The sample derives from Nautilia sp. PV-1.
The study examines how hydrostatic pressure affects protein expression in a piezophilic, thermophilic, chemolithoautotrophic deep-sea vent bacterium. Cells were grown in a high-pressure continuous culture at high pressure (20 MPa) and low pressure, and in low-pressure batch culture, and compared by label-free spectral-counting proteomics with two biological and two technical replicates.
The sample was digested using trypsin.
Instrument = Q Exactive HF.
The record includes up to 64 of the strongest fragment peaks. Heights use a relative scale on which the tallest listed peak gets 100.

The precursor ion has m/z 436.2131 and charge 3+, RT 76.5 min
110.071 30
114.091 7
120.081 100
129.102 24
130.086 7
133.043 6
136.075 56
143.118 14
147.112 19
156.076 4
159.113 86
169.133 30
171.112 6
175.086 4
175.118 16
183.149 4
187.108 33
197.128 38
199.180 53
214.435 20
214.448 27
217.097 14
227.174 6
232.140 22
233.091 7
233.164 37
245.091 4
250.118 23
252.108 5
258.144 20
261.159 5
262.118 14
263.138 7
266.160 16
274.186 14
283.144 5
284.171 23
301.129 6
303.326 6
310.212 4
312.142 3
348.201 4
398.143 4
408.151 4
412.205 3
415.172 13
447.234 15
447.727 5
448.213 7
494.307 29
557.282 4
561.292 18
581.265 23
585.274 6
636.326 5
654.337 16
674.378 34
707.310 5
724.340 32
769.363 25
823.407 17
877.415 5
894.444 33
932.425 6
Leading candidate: LFNYDC(cam)PLHK - 99%
Mods: carbamidomethylation on C6
Calculated mass: 1305.6176 Da
Precursor mass error: -0.1 ppm
Cleavages seen: 7 of 9
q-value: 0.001
Order taken from the database: L1-F2, P7-L8
Fragment ions:
147.112,y1
284.171,y2
494.307,y4
654.337,y5
769.363,y6
932.425,y7
261.159,b2
129.102,y1-H2O
130.086,y1-NH3
266.160,y2-H2O
233.164,a2
348.201,int. PLH
110.071,immonium H
120.081,immonium F
133.043,immonium C(cam)
136.075,immonium Y
Probably co-isolated: IISVAVYNHYK (3+, m/z 436.24): b2 227.174, y3 447.234, y5 724.340, y6 823.407, y7 894.444